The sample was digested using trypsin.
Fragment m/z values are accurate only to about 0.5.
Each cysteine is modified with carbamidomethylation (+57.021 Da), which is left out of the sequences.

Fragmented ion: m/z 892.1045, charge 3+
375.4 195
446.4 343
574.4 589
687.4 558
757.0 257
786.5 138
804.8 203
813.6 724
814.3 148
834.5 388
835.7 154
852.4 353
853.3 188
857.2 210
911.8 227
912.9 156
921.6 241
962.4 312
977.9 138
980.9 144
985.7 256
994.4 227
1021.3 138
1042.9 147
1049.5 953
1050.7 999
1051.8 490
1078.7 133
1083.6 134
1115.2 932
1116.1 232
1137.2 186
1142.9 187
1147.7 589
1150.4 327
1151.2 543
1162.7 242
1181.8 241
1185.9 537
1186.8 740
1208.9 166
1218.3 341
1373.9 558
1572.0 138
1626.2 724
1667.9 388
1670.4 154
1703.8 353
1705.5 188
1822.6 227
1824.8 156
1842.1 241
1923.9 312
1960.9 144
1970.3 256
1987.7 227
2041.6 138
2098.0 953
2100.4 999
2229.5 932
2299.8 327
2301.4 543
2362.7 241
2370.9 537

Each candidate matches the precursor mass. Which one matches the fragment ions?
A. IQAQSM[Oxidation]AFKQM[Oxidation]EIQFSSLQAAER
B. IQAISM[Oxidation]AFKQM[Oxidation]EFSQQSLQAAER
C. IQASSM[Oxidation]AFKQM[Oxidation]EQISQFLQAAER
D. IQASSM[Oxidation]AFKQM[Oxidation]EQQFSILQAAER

Option C.

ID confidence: 99%
Interpreted peaks: 1049.5 = y9, 1115.2 = b19++, 813.6 = b14++, 574.4 = y5, 687.4 = y6, 1185.9 = b21++, 834.5 = y7, 852.4 = b8, 446.4 = y4, 1150.4 = b20++, 962.4 = y8, 757.0 = b13++, 985.7 = y16++ or b17-H2O++, 1162.7 = y10, 1181.8 = y20++, 994.4 = b17++, 911.8 = y15++ or b16-H2O++, 857.2 = b15++, 804.8 = b14-H2O++ or b14-NH3++, 375.4 = y3, 853.3 = b8 isotope, 1021.3 = y17++